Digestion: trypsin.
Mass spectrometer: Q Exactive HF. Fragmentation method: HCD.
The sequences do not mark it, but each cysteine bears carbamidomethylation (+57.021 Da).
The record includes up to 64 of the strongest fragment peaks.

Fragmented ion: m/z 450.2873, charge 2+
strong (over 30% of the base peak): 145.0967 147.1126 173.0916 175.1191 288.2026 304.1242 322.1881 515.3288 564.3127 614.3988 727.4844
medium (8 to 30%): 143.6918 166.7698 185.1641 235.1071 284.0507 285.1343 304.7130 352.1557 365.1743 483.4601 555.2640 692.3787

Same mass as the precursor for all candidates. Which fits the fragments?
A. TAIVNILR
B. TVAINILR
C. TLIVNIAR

A.

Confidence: high
Peak identities:
a2	145.0967
b2	173.0916
y1	175.1191
y2	288.2026
y4	515.3288
y5	614.3988
y6	727.4844